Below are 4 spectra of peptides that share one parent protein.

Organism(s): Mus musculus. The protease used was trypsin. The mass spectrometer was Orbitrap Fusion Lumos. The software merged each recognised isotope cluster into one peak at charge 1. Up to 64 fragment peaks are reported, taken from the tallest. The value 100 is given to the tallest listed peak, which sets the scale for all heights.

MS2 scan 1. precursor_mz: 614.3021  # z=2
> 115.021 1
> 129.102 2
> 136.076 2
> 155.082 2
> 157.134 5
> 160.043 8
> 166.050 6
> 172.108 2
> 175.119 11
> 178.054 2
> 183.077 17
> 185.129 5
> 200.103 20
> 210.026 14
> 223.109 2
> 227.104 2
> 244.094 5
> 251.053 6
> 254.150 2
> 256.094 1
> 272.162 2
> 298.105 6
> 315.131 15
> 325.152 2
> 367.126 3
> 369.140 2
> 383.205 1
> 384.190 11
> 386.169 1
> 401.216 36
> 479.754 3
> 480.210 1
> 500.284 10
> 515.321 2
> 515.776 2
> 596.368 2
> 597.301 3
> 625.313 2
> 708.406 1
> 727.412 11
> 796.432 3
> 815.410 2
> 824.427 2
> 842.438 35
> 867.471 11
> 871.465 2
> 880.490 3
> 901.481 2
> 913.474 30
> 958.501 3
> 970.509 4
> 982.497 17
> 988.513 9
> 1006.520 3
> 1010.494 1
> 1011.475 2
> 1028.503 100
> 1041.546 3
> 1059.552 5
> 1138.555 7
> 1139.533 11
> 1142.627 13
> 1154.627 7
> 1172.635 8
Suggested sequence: AQDAS(+27.99)LNVPER
ID confidence: fairly confident
Identified fragments: 172.108 -> a2; 175.119 -> y1; 183.077 -> b2-NH3; 200.103 -> b2; 227.104 -> int. PE; 244.094 -> int. QD; 298.105 -> b3-NH3; 315.131 -> b3; 369.140 -> b4-NH3; 383.205 -> y3-H2O; 384.190 -> y3-NH3; 386.169 -> b4; 401.216 -> y3; 500.284 -> y4; 597.301 -> y5-NH3; 727.412 -> y6; 824.427 -> y7-H2O; 842.438 -> y7; 913.474 -> y8; 1010.494 -> y9-H2O; 1011.475 -> y9-NH3; 1028.503 -> y9; 1138.555 -> y10-H2O; 1139.533 -> y10-NH3

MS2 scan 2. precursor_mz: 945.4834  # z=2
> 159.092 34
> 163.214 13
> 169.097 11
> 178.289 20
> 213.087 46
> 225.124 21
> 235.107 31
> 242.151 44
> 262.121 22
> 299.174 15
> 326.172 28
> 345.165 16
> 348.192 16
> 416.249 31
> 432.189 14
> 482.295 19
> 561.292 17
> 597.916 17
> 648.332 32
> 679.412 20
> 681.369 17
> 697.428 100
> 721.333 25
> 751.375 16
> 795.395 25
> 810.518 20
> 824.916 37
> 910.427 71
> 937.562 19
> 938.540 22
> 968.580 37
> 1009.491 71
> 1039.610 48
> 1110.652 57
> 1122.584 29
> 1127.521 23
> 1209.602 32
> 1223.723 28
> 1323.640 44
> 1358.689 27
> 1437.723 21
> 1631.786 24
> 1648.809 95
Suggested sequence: LQPDLNSLVDFSTANQK
ID confidence: confident
Identified fragments: 213.087 -> int. PD; 225.124 -> b2-NH3; 235.107 -> int. FS; 242.151 -> b2; 326.172 -> int. PDL; 561.292 -> y5; 648.332 -> y6; 681.369 -> b6; 751.375 -> b7-NH3; 795.395 -> y7; 824.916 -> y15++; 910.427 -> y8; 1009.491 -> y9; 1122.584 -> y10; 1209.602 -> y11; 1323.640 -> y12; 1631.786 -> y15-NH3; 1648.809 -> y15

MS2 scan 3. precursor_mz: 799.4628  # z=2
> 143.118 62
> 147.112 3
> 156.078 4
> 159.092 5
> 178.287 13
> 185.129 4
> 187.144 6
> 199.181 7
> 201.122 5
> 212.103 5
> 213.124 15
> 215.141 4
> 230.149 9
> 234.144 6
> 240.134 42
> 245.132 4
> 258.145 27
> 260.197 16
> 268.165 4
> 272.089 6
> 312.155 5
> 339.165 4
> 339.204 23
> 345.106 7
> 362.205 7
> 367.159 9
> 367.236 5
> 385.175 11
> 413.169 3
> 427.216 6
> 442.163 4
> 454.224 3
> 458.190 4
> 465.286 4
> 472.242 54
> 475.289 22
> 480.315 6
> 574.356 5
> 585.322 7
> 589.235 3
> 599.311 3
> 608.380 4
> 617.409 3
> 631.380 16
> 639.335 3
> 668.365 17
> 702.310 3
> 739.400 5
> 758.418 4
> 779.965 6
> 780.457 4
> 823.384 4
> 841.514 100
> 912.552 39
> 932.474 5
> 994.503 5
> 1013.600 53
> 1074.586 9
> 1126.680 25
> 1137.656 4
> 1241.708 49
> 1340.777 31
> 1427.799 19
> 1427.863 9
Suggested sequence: (+57.02)-LSVDLTAPLGVLQSK
ID confidence: fairly confident
Identified fragments: 143.118 -> a1; 147.112 -> y1; 187.144 -> int. LT-CO; 215.141 -> int. LT; 230.149 -> a2; 234.144 -> y2; 240.134 -> b2-H2O; 258.145 -> b2; 268.165 -> int. PLG; 339.204 -> b3-H2O; 362.205 -> y3; 367.236 -> int. PLGV; 454.224 -> b4-H2O; 472.242 -> b4; 475.289 -> y4; 480.315 -> int. PLGVL; 574.356 -> y5; 585.322 -> b5; 608.380 -> int. PLGVLQ; 631.380 -> y6; 668.365 -> b6-H2O; 739.400 -> b7-H2O; 841.514 -> y8; 912.552 -> y9; 1013.600 -> y10; 1126.680 -> y11; 1241.708 -> y12; 1340.777 -> y13; 1427.799 -> y14

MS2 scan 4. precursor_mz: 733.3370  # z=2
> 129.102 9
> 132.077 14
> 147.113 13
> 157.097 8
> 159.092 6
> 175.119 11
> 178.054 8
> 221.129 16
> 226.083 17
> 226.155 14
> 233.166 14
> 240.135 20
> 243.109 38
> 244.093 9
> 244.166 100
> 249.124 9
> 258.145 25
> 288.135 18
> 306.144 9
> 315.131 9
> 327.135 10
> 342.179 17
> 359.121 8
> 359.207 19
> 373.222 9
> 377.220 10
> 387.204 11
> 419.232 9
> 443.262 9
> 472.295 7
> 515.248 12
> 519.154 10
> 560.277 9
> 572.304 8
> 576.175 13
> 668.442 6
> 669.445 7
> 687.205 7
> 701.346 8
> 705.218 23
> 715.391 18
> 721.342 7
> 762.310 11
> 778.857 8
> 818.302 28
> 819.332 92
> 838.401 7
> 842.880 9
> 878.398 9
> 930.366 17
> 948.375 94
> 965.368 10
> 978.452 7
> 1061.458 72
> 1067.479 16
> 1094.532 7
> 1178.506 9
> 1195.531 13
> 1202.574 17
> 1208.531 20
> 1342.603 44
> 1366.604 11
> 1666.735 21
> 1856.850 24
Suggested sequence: VGTFLEGC(+57.02)QDDPK
ID confidence: confident
Identified fragments: 129.102 -> a2; 147.113 -> y1; 157.097 -> b2; 221.129 -> int. TF-CO; 226.155 -> y2-H2O; 240.135 -> b3-H2O; 244.093 -> int. QD; 244.166 -> y2; 249.124 -> int. TF; 258.145 -> b3; 288.135 -> int. GTF-H2O; 306.144 -> int. GTF; 359.121 -> int. QDD; 387.204 -> b4-H2O; 419.232 -> int. GTFL; 519.154 -> int. C(+57.02)QDD; 762.310 -> y6; 819.332 -> y7; 930.366 -> y8-H2O; 948.375 -> y8; 1061.458 -> y9; 1208.531 -> y10; 1366.604 -> y12

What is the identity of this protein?
Myb-binding protein 1A (Mybbp1a, Q7TPV4).

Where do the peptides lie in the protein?
VGTFLEGCQDDPK (354-366), LQPDLNSLVDFSTANQK (413-429), AQDASLNVPER (431-441), LSVDLTAPLGVLQSK (1098-1112).

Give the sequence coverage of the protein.
Of 1344 residues, they cover 56 (4%).